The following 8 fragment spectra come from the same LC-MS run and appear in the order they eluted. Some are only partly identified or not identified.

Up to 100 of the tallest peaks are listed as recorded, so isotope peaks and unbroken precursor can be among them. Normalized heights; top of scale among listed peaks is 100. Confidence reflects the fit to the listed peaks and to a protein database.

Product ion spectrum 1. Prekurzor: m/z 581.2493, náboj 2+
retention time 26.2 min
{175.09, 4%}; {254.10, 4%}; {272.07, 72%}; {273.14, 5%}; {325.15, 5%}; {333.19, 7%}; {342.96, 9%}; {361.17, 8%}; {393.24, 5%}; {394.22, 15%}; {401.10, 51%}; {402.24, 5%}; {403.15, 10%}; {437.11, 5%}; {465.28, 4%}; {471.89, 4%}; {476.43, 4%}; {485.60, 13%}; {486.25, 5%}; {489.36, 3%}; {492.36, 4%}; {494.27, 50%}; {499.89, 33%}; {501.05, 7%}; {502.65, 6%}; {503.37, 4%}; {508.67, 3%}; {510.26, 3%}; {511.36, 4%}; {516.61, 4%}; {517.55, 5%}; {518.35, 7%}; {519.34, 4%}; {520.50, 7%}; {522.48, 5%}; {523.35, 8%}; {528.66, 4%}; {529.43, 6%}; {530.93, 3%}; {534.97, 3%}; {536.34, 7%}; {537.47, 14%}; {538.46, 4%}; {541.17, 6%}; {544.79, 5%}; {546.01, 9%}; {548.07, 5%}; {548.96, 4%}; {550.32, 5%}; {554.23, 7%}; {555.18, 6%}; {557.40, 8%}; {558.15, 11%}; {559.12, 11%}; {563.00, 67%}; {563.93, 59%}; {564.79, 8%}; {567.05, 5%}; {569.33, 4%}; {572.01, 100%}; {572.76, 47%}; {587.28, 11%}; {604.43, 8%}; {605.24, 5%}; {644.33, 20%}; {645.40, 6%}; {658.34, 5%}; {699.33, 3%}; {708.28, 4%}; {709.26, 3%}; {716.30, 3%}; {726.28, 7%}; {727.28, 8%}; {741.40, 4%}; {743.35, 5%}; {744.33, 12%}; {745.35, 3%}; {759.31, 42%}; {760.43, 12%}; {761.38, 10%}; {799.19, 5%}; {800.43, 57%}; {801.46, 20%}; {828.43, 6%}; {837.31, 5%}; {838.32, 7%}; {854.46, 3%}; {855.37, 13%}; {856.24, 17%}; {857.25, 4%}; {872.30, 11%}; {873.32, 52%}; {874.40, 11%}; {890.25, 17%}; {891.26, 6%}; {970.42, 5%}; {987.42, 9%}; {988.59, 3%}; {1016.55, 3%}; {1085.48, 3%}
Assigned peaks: y2-H2O at 254.10, y2 at 272.07, y3 at 401.10, y3 isotope at 402.24, b4 at 403.15, y8++ at 494.27, b6-NH3 at 558.15, prec-H2O++ at 572.01, y4 at 587.28, y5 at 644.33, y5 isotope at 645.40, y6 at 759.31, y6 isotope at 760.43, y7-H2O at 855.37, y7-NH3 at 856.24, y7-NH3 isotope at 857.25, b8-H2O at 872.30, y7 at 873.32, y7 isotope at 874.40, b8 at 890.25, b8 isotope at 891.26, y8 at 987.42, y8 isotope at 988.59
Hits: {"SSNNN[+0.9840]GWEPR": 0.99}
Formula: C47H68N16O19
Explained intensity: 44%
Bond coverage: 7 of 9
Order not shown by the fragments: P9-R10

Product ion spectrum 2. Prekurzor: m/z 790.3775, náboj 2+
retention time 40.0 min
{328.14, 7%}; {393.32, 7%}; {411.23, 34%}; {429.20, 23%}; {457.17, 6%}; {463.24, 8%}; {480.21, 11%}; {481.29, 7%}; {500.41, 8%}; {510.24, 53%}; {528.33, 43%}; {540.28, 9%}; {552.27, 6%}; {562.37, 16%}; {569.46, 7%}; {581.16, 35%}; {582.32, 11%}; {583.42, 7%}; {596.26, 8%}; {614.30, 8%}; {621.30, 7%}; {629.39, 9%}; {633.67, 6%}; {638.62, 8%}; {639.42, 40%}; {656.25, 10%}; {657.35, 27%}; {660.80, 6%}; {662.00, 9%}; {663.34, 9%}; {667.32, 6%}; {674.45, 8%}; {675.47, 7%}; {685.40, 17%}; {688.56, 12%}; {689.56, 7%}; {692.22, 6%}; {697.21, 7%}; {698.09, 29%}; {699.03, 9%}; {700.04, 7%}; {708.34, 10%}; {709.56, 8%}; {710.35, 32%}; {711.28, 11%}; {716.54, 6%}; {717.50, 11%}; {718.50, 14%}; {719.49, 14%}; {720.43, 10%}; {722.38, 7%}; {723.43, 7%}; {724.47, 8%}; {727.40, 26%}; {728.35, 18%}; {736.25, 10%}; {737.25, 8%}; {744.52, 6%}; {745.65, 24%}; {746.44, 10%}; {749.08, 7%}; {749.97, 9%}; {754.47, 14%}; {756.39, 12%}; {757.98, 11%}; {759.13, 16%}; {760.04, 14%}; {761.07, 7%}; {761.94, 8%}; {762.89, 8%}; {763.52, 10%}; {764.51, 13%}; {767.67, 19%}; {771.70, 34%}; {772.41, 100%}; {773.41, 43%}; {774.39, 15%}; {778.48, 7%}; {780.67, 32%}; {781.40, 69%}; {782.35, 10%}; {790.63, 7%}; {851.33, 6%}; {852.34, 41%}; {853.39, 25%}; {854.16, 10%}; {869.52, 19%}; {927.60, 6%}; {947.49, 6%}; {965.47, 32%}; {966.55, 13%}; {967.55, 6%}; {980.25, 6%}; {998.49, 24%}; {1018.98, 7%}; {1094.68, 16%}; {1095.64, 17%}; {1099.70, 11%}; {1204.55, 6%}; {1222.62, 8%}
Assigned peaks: a6 at 457.17, y4-NH3 at 463.24, y4 at 480.21, y5 at 581.16, y5 isotope at 582.32, b7-H2O at 596.26, b7 at 614.30, y6 at 710.35, y6 isotope at 711.28, b8 at 727.40, y15++ at 754.47, prec-H2O++ at 780.67, y8 at 852.34, y8 isotope at 853.39, b10 at 869.52, y9-H2O at 947.49, y9 at 965.47, y9 isotope at 966.55, b11 at 998.49, y10 at 1094.68, y12-H2O at 1204.55, y12 at 1222.62
Hits: {"AIGN[+0.9840]GAELAAETGM[+15.9949]TR isolated at M+1": 0.90}
Formula: C63H107N19O26S
Explained intensity: 26%
Bond coverage: 8 of 15
Order not shown by the fragments: I2-N4, G5-A6, G13-R16

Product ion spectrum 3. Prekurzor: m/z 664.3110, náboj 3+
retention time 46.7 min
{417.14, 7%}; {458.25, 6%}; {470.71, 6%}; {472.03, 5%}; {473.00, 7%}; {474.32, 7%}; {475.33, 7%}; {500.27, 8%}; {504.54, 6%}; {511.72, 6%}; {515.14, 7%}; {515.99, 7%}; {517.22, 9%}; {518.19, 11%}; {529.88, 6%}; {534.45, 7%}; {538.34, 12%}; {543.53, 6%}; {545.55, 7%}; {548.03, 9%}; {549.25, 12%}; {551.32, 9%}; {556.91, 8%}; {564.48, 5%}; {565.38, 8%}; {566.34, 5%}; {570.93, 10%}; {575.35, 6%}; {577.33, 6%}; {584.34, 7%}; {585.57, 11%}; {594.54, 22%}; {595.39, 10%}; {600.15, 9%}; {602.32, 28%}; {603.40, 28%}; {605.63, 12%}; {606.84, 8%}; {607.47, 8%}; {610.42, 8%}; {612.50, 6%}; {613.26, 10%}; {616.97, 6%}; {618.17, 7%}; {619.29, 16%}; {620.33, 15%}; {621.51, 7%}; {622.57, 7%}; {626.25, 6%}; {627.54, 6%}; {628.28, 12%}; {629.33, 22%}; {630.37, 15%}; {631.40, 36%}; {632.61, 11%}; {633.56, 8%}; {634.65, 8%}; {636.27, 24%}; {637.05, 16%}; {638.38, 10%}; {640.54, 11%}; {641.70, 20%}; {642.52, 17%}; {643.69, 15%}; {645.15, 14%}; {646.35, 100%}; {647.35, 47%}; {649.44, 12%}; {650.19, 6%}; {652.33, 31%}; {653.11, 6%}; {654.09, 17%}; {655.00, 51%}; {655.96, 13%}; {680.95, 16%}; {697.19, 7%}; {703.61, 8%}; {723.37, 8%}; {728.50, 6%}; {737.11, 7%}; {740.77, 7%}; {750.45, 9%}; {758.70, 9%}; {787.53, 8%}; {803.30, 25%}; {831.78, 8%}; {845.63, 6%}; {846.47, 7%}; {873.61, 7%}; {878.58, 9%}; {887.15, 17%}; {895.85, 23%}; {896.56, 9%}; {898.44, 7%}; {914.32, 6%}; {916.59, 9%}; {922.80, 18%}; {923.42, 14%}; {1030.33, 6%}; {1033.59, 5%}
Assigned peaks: b4 at 417.14, y4 at 474.32, b5-H2O at 500.27, b5 at 518.19, y10++ at 538.34, y6 at 602.32, b6-H2O at 613.26, b6 at 631.40, y12++ at 652.33, y13++ at 680.95, b8 at 803.30, y8 at 846.47, y17++ at 895.85, b9 at 916.59
Hits: {"TVESTLGDLNDDQ[+0.9840]GANNVK": 0.30, "TVESTLGDLNDDQGAN[+0.9840]NVK": 0.30, "TVESTLGDLNDDQGANN[+0.9840]VK": 0.25, "TVESTLGDLN[+0.9840]DDQGANNVK": 0.10}
The fragments leave the site open.

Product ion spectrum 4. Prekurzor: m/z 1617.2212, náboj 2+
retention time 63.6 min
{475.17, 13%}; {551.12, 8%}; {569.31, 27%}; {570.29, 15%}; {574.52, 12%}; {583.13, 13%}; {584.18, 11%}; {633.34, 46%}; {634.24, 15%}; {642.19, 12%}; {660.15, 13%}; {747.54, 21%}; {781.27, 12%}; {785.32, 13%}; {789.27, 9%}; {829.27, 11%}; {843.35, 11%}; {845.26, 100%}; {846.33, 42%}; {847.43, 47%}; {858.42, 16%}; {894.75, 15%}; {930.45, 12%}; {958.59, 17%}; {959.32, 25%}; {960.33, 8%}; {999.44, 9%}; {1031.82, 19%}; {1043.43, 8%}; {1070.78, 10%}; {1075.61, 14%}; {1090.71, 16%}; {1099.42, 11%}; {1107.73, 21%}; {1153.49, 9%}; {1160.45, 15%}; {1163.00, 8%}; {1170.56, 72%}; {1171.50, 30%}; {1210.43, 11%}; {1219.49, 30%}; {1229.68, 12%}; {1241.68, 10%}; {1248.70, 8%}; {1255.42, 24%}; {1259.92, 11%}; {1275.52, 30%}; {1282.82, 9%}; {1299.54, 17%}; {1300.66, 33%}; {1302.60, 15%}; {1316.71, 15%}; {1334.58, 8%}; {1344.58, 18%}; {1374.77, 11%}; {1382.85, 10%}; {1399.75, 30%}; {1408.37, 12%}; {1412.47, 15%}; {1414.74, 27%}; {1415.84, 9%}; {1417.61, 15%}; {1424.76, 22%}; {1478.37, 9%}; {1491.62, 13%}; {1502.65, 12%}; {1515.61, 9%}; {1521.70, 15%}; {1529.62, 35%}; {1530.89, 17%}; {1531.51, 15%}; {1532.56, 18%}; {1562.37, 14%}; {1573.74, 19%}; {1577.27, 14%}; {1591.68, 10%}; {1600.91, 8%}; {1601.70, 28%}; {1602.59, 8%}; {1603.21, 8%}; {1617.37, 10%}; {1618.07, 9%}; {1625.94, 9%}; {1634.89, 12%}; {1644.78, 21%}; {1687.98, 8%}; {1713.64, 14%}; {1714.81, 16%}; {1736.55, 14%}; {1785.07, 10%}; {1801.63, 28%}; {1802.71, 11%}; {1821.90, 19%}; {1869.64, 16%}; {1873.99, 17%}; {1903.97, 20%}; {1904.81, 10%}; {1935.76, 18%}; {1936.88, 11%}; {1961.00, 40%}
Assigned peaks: b6-H2O at 569.31, y6 at 633.34, y6 isotope at 634.24, y8 at 845.26, y8 isotope at 846.33, y9 at 958.59, b10 at 959.32, b10 isotope at 960.33, b11-NH3 at 999.44, a12 at 1075.61, y11-NH3 at 1153.49, b13 at 1160.45, y11 at 1170.56, y11 isotope at 1171.50, b14 at 1275.52, y12 at 1299.54, a15 at 1334.58, b15-H2O at 1344.58, y28++ at 1374.77, y13 at 1414.74, y13 isotope at 1415.84, b17-H2O at 1502.65, y14 at 1529.62, y15 at 1600.91, b19-NH3 at 1687.98, y16 at 1713.64, y16 isotope at 1714.81
Hits: {"LSVSVTGAEN[+0.9840]GSGDSASLADDEPDIPDPM[+15.9949]NAGK": 0.90}
Formula: C131H209N35O58S
Explained intensity: 37%
Bond coverage: 13 of 32
Order not shown by the fragments: L1-V5, T6-N10, G11-G13, S15-S17, P23-D24, P26-D27, P28-K33

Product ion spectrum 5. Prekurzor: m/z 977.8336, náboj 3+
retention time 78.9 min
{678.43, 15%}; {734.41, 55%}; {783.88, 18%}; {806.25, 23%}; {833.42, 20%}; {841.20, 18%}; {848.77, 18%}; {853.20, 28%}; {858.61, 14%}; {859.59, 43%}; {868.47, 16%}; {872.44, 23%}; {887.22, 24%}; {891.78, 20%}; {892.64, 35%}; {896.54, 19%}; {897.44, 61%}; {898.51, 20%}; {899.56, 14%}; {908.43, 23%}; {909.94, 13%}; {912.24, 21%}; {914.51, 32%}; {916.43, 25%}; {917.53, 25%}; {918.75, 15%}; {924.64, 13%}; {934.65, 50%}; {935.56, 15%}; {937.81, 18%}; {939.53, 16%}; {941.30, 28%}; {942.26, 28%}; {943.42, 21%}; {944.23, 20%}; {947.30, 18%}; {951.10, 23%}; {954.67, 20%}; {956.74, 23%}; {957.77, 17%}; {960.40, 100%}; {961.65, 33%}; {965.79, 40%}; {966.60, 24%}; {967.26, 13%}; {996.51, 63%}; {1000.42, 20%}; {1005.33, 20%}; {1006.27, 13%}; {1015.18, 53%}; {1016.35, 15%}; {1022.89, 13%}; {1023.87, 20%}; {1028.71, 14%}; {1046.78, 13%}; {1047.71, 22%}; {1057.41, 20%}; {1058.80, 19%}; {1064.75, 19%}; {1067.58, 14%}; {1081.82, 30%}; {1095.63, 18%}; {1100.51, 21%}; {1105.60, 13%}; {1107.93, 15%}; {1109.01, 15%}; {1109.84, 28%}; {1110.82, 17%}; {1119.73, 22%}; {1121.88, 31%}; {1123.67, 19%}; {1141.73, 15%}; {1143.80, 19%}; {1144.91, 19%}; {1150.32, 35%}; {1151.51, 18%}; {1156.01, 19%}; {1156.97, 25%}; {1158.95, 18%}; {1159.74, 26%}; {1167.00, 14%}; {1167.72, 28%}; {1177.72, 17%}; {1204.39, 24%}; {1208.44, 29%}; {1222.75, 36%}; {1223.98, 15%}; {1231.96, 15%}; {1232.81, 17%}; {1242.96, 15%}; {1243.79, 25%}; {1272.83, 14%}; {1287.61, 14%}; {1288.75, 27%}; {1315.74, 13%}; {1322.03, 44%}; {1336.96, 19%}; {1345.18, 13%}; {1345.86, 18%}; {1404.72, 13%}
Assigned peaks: y15++ at 841.20, y7 at 859.59, b8 at 872.44, y16++ or y24+++ at 897.44, b17++ at 912.24, y8 at 996.51, y9 or y20++ at 1109.84, y22++ at 1231.96, y23++ at 1288.75
Hits: {"IEINEDTGEHLISGQGELHLEVITQ[+0.9840]R": 0.30}

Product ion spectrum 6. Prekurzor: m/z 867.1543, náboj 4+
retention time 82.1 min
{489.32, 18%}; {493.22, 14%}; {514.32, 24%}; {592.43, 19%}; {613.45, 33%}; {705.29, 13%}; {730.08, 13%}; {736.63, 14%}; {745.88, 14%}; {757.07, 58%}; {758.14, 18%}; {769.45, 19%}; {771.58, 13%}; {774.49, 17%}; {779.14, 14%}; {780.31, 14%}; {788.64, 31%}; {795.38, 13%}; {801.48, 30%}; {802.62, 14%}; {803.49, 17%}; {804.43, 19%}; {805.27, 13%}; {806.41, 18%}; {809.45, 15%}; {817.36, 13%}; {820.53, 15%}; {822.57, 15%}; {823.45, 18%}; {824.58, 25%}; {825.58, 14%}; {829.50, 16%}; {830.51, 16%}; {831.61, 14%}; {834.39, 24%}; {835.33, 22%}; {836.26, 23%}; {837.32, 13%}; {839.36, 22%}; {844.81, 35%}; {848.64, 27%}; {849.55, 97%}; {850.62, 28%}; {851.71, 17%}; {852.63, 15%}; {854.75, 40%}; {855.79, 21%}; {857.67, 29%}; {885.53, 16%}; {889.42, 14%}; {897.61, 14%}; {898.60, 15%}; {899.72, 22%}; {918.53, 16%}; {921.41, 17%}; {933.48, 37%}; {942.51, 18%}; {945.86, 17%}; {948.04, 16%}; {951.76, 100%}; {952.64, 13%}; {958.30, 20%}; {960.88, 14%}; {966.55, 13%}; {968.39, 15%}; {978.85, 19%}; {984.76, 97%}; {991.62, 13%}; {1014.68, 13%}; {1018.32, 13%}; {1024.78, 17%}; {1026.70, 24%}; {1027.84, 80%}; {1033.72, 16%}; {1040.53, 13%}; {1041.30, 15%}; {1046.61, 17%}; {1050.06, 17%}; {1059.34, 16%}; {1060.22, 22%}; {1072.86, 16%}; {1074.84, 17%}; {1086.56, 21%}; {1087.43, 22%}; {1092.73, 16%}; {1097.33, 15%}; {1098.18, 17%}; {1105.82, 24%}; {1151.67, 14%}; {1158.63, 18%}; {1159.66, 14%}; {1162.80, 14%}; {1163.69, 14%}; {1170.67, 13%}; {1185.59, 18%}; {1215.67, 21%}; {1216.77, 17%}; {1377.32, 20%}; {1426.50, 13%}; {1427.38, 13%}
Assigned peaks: y4 at 514.32, y5 at 613.45, y7 at 769.45, y8 at 898.60, b27+++ at 951.76, b28+++ at 984.76, y9 or b29+++ at 1027.84, y18++ at 1041.30, b26++ at 1377.32
Hits: {"SRHDGGEFAAGLDAYTGEVIDM[+15.9949]EEEGVVEPLR isolated at M+1": 0.65, "SR[+0.9840]HDGGEFAAGLDAYTGEVIDM[+15.9949]EEEGVVEPLR": 0.20}
The extra dalton could be deamidation or an isotope peak.

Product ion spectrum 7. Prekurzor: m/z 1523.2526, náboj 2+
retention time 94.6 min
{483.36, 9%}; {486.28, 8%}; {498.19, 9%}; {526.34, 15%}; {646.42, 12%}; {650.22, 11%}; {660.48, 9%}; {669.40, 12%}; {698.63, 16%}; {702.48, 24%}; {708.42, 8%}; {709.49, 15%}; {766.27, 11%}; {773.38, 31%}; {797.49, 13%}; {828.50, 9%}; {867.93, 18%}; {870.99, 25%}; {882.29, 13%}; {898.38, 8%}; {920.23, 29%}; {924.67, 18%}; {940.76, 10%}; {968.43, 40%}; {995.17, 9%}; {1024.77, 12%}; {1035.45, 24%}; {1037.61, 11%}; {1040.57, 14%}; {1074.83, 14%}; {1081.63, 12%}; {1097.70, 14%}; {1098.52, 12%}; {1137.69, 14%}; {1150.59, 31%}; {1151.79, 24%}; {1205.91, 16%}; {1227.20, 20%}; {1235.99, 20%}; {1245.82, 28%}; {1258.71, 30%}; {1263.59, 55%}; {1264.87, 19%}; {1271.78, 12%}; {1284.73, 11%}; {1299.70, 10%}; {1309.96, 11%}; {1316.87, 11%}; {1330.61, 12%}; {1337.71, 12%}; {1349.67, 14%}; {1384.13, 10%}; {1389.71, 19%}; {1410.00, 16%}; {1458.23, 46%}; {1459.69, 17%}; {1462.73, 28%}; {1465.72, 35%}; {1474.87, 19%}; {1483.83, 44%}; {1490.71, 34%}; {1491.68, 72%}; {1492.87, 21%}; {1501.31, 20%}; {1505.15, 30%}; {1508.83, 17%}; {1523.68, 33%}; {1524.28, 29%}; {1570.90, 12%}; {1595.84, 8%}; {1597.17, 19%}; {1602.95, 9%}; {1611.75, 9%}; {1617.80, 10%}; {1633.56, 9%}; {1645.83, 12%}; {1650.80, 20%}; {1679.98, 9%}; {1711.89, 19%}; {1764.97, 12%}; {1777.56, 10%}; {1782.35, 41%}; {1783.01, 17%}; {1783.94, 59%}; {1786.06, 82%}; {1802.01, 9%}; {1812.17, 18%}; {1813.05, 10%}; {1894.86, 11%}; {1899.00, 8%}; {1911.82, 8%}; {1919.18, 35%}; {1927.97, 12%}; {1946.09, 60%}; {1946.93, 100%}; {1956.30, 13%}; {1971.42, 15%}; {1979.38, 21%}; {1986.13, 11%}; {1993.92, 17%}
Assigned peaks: y5 at 660.48, y6 at 773.38, b11-H2O at 968.43, y8 at 1035.45, b12-H2O at 1081.63, y9 at 1150.59, y10 at 1263.59, y12 at 1491.68, y12 isotope at 1492.87, y14 at 1783.94, y15 at 1946.93, b19-NH3 at 1993.92
Hits: {"TDVGGVEGALSIYYEN[+0.9840]LLDYVIENIER": 0.60, "TDVGGVEGALSIYYENLLDYVIENIER isolated at M+1": 0.25}
The extra dalton could be deamidation or an isotope peak.

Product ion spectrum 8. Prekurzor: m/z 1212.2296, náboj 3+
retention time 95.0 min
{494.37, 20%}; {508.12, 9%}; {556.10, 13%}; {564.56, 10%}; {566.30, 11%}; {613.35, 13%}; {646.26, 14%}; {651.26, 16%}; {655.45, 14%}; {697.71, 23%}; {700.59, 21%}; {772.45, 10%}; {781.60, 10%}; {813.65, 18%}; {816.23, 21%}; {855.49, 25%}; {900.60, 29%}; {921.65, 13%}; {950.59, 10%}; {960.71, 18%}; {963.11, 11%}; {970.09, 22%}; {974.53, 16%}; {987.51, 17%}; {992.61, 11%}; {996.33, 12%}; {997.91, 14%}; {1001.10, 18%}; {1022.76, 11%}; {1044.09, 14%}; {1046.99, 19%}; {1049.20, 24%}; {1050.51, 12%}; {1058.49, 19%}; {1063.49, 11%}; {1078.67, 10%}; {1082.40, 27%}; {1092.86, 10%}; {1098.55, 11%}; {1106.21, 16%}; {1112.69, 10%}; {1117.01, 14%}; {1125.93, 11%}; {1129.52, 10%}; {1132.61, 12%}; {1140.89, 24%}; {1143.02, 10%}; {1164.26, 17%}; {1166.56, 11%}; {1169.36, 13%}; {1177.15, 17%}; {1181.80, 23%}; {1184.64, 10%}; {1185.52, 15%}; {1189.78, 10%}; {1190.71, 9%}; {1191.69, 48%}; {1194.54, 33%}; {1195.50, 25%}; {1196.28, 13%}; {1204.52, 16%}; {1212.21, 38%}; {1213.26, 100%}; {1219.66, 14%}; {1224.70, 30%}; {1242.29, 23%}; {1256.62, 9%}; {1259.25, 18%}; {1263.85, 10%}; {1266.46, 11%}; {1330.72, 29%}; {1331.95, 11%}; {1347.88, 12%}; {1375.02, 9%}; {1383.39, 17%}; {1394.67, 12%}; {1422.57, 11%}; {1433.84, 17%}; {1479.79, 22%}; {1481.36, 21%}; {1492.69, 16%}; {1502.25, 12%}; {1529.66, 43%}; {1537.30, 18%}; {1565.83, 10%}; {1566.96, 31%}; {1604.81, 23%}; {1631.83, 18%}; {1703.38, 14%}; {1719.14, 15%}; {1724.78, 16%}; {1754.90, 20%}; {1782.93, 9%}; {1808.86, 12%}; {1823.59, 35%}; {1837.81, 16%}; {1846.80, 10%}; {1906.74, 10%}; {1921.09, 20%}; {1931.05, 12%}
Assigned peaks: b20++ at 997.91, y9 at 1063.49, b24++ at 1185.52, b13-H2O at 1256.62, y29++ at 1537.30, b17 at 1631.83
Hits: {"VASESSNGTWAALQTGADFTDMGATTFDIDGDLIR isolated at M+1": 0.55}

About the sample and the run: In terms of species, the sample is from Haloferax volcanii. Sample details: strain: H66; genotype: wild type; material: cells; extract: cytosolic fraction; medium: Hv-Ca medium with uracil; time: exponential phase (OD650 0.6-0.74). Digestion of the proteins employed trypsin. Spectra were acquired by CID fragmentation; the instrument was LTQ Orbitrap Velos. Expect fragment mass errors of up to 0.5 m/z.